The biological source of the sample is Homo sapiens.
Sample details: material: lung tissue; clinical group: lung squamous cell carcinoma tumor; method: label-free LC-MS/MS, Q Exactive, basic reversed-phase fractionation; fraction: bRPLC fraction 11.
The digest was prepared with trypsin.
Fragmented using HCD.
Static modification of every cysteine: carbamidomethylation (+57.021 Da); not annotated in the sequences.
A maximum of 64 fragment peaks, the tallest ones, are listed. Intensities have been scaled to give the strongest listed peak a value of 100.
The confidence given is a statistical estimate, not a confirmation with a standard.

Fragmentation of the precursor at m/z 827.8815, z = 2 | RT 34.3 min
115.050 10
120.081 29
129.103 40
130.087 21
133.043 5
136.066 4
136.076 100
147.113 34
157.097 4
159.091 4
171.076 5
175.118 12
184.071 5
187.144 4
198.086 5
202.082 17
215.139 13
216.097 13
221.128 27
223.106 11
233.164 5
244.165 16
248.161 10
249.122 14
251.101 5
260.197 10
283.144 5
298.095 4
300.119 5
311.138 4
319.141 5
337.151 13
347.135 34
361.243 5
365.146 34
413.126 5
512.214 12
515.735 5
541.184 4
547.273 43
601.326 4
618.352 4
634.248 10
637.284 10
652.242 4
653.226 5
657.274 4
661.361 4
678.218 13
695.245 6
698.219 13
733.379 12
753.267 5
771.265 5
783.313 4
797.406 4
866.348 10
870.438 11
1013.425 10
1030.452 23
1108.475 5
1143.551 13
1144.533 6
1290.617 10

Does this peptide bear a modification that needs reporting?
Yes. What should be reported: carbamylation on the N-terminus.

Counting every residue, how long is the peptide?
13 amino acid residues.

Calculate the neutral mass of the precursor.
A neutral mass of 1653.748 Da follows from (m/z − 1.00728) × 2.

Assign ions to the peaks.
y(1) +K 147.113
y(2) +I 260.197
y(3) +T 361.243
y(5) +QE 618.352
y(6) +D 733.379
y(7) +H 870.438
y(8) +C 1030.452
y(8)^2 515.735
y(9) +I 1143.551
y(10) +F 1290.617
b(1) +[+43.0058]-A 115.050
b(2) +S 202.082
b(3) +Y 365.146
b(4) +F 512.214
y(1)-H2O 129.103
y(1)-NH3 130.087
y(5)-NH3 601.326
y(8)-NH3 1013.425
b(2)-H2O 184.071
b(3)-H2O 347.135
a(3) 337.151
internal TI-CO 187.144
internal TI 215.139
internal SY-CO 223.106
internal SY 251.101
internal YF-CO 283.144
internal CH 298.095
internal YF 311.138
internal CHD 413.126
internal CHDQ 541.184
imm F 120.081
imm C(cam) 133.043
imm Y 136.076

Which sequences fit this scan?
{"[+43.0058]-ASYFICHDQETIK": "99%"}

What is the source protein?
Phosphopentomutase (PGM2, Q96G03), residues 479 to 491.

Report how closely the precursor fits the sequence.
Theoretical m/z = 827.8801, thus error = +1.7 ppm.